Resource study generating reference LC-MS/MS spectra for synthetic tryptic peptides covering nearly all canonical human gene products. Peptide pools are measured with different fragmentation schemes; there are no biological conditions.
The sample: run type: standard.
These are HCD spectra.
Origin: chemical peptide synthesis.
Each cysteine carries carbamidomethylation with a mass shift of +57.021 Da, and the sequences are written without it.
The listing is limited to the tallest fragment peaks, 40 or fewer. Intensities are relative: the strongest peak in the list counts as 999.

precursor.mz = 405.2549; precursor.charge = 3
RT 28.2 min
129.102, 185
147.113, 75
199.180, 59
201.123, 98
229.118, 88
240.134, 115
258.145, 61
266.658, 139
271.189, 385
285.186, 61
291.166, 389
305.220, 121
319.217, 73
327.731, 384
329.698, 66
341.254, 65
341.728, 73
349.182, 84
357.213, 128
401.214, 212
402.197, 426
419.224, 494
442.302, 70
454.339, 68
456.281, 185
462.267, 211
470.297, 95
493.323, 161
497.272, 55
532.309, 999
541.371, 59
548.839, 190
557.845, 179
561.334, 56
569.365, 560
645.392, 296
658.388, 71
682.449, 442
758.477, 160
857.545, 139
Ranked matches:
#1 VEKVIILQGSK - 0.99
Elemental formula: C55H100N14O16
Calculated mass: 1212.7442 Da
Error: -1.1 ppm
Intensity explained: 78%
Neutral mass: 1212.743 Da
Order taken from the database: G9-S10
Explained peaks:
- 532.309: y5
- 569.365: b5
- 419.224: y4
- 682.449: b6
- 402.197: y4-NH3
- 291.166: y3
- 645.392: y6
- 401.214: y4-H2O
- 548.839: y10-H2O 2+
- 456.281: b4
- 129.102: y1-H2O
- 557.845: y10 2+
- 493.323: y9 2+
- 758.477: y7
- 266.658: y5 2+
- 857.545: y8
- 357.213: b3
- 201.123: a2
- 470.297: internal EKVI
- 229.118: b2
- 147.113: y1
- 341.728: b6 2+
- 454.339: internal KVII
- 341.254: internal KVI
- 285.186: b5 2+
- 258.145: y5-NH3 2+
- 541.371: a5